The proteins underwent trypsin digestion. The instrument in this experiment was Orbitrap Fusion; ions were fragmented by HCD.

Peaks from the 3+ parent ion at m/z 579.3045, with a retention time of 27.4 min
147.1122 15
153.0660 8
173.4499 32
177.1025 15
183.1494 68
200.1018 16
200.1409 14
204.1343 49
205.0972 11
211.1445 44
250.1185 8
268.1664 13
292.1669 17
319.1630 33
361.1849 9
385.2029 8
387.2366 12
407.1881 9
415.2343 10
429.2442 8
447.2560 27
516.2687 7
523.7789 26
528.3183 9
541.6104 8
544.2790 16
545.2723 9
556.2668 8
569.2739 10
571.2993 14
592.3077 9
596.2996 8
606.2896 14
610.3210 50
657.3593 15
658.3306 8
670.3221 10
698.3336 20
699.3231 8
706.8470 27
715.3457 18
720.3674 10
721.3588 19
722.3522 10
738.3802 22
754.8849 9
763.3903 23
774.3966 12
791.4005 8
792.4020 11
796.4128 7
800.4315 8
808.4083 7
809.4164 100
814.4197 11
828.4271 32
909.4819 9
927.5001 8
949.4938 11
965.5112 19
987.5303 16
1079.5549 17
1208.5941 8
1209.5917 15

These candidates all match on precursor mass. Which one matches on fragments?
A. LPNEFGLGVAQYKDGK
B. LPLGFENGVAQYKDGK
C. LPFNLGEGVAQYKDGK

Answer: B

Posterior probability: 99%
Ion assignments:
y1: 147.11
int(GF-CO): 177.10
a2: 183.15
int(AQ): 200.10
y2: 204.13
int(GF): 205.10
b2: 211.14
int(PLG): 268.17
int(YK): 292.17
y3: 319.16
y6-NH3 2+: 361.18
int(PLGF): 415.23
y4-H2O: 429.24
y4: 447.26
b5: 528.32
y15 3+: 541.61
int(PLGFE): 544.28
y5-H2O: 592.31
y5: 610.32
b6: 657.36
y13-NH3 2+: 698.33
y13 2+: 706.85
y6-H2O: 720.37
y6-NH3: 721.36
y6: 738.38
y14-NH3 2+: 754.88
y14 2+: 763.39
y7-H2O: 791.40
y7-NH3: 792.40
a8: 800.43
y7: 809.42
b8: 828.43
b9-H2O: 909.48
b9: 927.50
y9: 965.51
y10: 1079.55
y11: 1208.59